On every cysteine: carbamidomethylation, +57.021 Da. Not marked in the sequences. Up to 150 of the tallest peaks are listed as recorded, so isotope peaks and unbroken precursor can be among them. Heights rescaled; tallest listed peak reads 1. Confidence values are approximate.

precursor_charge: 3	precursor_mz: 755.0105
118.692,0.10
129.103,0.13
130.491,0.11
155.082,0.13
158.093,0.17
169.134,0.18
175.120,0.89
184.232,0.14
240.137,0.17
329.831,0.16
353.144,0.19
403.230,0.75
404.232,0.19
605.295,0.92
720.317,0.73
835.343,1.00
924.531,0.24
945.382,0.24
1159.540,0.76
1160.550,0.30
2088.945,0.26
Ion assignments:
y1-NH3	158.093
y1	175.120
y3	403.230
y3 iso1	404.232
y5	605.295
y6	720.317
y7	835.343
y8-H2O	945.382
y10	1159.540
y10 iso1	1160.550
b18	2088.945
ID: EADM(+15.99)QQKKEPVQDDSDLDR [fairly high]
Elemental formula: C90H147N27O39S; Monoisotopic mass: 2262.0070 Da; Precursor error: +1.2 ppm; Intensity explained: 80%; Bond coverage: 6 of 18; Measured neutral mass: 2262.010 Da; Order taken from the database: E1-E9, P10-Q12, S15-D16, L17-D18

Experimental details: Species sampled: Homo sapiens. For digestion, trypsin was used. Acquired with HCD fragmentation.